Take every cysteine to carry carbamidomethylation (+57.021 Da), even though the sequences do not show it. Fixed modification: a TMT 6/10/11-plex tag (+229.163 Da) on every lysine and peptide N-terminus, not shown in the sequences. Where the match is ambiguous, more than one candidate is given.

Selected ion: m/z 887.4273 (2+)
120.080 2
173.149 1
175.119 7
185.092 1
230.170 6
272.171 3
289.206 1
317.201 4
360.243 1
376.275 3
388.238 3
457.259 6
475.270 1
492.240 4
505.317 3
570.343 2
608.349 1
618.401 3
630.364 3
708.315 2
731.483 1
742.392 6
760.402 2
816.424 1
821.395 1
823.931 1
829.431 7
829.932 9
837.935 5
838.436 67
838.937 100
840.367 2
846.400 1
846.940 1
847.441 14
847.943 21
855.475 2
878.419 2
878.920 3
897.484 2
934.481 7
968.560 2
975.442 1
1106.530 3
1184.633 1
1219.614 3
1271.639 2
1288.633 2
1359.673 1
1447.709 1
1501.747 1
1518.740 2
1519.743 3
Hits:
1. SAS(ph)LGDLLSESTER | 0.99
Molecular formula: C67[13C]4H122N18[15N]O31P | Theoretical neutral mass: 1772.8396 Da | Precursor mass error: +0.2 ppm | Intensity explained: 71% | Source protein: Pleckstrin homology domain-containing family O member 2 (plekho2, A0ACD6B5N8) | Position in protein: 590-603 | Protein's organism: Danio rerio | Precursor neutral mass: 1772.840 Da
Peak labels:
175.119,y1
230.170,intact tag
289.206,a1
317.201,b1
360.243,a2
388.238,b2
457.259,b3-H3PO4
492.240,y4
570.343,b4-H3PO4
708.315,y6
742.392,b6-H3PO4
821.395,y7
838.436,prec-H3PO4 2+
838.937,prec-H3PO4 2+ 13C
840.367,b6
855.475,b7-H3PO4
878.419,prec-H2O 2+
878.920,prec-H2O 2+ 13C
934.481,y8
968.560,b8-H3PO4
1106.530,y10
1184.633,b10-H3PO4
1219.614,y11
1288.633,y12-H3PO4
1359.673,y13-H3PO4
1501.747,b13-H3PO4

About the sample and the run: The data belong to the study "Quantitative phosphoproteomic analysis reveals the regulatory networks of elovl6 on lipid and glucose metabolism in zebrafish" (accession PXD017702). The sample was taken from Danio rerio. The study asks how loss of the fatty acid elongase elovl6 rewires lipid and glucose metabolism in zebrafish liver. Livers of wild-type and elovl6 knockout fish (three fish pooled per sample, three samples per genotype) were analysed by transcriptomics, TMT proteomics and TMT phosphoproteomics. These runs are high-pH fractions of one TMT-labelled, phosphopeptide-enriched pool holding both genotypes. Conditions of this sample: material: liver; extract: IMAC phosphopeptide enrichment; tmt mix: wild type and elovl6 knockout livers. Protease: trypsin. Instrument = Q Exactive Plus; fragmentation = HCD.